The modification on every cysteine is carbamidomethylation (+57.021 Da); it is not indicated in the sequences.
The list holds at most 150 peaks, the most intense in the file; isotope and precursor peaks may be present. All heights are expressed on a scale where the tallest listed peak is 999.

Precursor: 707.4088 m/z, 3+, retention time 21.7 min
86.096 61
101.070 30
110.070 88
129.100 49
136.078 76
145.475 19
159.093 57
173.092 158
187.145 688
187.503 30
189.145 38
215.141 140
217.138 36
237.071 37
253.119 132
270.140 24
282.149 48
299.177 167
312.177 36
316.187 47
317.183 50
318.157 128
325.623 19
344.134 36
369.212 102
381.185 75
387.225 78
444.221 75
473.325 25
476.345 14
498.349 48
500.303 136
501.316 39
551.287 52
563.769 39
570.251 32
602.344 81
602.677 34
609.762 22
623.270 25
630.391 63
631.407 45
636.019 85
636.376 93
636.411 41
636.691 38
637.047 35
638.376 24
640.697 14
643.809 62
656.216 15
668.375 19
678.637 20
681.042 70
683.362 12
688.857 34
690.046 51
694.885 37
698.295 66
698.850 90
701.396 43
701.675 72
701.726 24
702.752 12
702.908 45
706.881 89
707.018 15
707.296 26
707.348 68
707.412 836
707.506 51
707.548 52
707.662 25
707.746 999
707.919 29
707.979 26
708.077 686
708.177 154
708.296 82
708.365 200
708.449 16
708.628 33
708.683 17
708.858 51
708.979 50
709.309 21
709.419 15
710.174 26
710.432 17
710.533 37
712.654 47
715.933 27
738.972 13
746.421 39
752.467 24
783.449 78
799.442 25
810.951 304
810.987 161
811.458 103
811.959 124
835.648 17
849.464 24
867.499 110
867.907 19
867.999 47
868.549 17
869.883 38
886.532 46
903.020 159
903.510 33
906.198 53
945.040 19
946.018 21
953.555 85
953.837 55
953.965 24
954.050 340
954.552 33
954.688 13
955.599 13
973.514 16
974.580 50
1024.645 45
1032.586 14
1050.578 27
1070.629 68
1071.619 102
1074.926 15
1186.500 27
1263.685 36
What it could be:
- TLTALGLDHKPETIQLITR (0.90)
Molecular formula: C94H162N26O29 | Cleavages seen: 6 of 18 | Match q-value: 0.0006
Fragment ions:
immonium L/I 86.096
immonium Q 101.070
immonium H 110.070
a2 187.145
b2 215.141
b3 316.187
b4-H2O 369.212
internal-DHK 381.185
b4 387.225
b5 500.303
y16+++ 602.344
y16+++ isotope 602.677
y5 630.391
p-H2O+++ 701.396
p-H2O+++ isotope 701.726
p+++ 707.412
y14++ 810.951
y14++ isotope 811.458
y14++ 2nd isotope 811.959
y15++ 867.499
y15++ isotope 867.999
y16++ 903.020
y17-NH3++ 945.040
y17++ 953.555
b10-H2O 1032.586
b10 1050.578
y9 1070.629

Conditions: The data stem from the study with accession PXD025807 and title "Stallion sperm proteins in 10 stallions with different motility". The sample was taken from Equus caballus. Conditions of this sample: material: spermatozoa; method: reversed-phase UHPLC, positive ESI, Q-TOF, auto MS/MS, label-free. Protease for the digest: trypsin. Fragmentation = CID.